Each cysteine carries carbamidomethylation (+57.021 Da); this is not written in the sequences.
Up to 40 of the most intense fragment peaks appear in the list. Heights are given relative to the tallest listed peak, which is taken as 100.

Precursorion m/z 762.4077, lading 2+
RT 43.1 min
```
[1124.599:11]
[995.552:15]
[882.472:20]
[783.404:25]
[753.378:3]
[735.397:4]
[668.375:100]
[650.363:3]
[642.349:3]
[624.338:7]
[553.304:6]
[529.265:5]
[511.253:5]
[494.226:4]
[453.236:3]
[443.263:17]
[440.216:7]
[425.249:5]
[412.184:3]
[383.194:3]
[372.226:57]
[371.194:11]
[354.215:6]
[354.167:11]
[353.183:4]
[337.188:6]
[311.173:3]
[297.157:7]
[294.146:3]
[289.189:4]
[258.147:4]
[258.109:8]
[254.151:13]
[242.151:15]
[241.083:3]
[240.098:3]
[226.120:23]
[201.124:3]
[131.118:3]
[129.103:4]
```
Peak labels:
129.103,y1-H2O
201.124,SL internal
226.120,PQ internal
240.098,QE-H2O internal
242.151,LQ internal
254.151,b3-H2O
258.109,QE internal
258.147,y2-NH3
297.157,PQA internal
353.183,LQE-H2O internal
354.215,y3-H2O
371.194,LQE internal
372.226,y3
383.194,b4-NH3
412.184,DPQA internal
440.216,VDPQ internal
443.263,y4
511.253,b5-H2O
529.265,b5
624.338,b6-H2O
642.349,b6
668.375,y6
783.404,y7
882.472,y8
995.552,y9
1124.599,y10
Rank 1: ASLQELVDPQAPQK
Certainty: 0.99
Formula: C66H110N18O23 | Monoisotopic mass: 1522.7991 Da | From protein: tRNA (guanine-N(7)-)-methyltransferase non-catalytic subunit WDR4 (WDR4, P57081) | Location: 230-243 | Observed mass: 1522.801 Da

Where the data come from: Sample source (organism): Homo sapiens. Spectra were acquired by HCD fragmentation.